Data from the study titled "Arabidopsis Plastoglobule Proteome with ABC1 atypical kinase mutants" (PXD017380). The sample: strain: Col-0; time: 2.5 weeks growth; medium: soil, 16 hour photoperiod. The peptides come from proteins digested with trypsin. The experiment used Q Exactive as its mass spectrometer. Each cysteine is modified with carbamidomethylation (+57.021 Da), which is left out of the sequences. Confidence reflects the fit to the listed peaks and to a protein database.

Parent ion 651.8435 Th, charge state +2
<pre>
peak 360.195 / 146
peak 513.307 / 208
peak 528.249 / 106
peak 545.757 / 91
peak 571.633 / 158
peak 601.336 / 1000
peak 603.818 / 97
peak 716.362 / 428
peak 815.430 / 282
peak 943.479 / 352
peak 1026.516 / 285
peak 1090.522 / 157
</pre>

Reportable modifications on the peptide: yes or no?
Yes. To report: oxidation on M3.

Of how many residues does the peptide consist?
11 residues in total.

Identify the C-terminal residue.
R = arginine.

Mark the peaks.
y5 601.336; y6 +D 716.362; y7 +V 815.430; y8 +Q 943.479; y9 +M[Oxidation] 1090.522; y9++ 545.757; b3 +IVM[Oxidation] 360.195; y9-CH4SO 1026.516

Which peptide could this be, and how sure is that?
IVM[Oxidation]QVDPELSR [almost certain]

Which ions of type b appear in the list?
b3.